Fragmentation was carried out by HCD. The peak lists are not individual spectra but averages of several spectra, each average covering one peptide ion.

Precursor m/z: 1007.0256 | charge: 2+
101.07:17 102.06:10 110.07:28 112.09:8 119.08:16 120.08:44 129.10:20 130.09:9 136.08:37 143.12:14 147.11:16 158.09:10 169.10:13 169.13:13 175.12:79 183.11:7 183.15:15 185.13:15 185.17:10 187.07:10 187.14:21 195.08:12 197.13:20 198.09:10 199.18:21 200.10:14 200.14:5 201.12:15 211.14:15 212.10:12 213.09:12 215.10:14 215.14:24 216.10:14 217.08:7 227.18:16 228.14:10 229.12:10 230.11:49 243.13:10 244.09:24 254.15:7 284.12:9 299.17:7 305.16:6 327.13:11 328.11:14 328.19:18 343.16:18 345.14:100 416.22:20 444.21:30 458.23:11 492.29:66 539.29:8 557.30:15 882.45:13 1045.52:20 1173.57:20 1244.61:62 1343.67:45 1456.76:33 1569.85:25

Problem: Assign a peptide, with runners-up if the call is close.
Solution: TQDVLLVAQYQFDFGLR - very strong

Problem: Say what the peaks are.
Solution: 345.14 is b3+ | 175.12 is y1+ | 492.29 is y4+ | 1244.61 is y10+ | 230.11 is b2+ | 1343.67 is y11+ | 120.08 is immonium F | 136.08 is immonium Y | 1456.76 is y12+ | 444.21 is b4+ | 1569.85 is y13+ | 244.09 is int. QD | 199.18 is int. LL-CO | 1173.57 is y9+ | 416.22 is a4+ | 1045.52 is y8+ | 343.16 is int. QDV | 328.19 is int. DVL | 101.07 is immonium Q | 227.18 is int. LL | 557.30 is b5+ | 216.10 is int. QD-CO | 328.11 is b3-NH3+ | 200.10 is int. AQ | 215.10 is int. DV | 882.45 is y7+ | 212.10 is b2-H2O+ | 213.09 is b2-NH3+ | 327.13 is b3-H2O+ | 158.09 is y1-NH3+ | 539.29 is b5-H2O+ | 112.09 is immonium R-NH3 | 299.17 is int. VAQ

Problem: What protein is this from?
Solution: Outer membrane porin F (ompF, P02931), residues 276 to 292.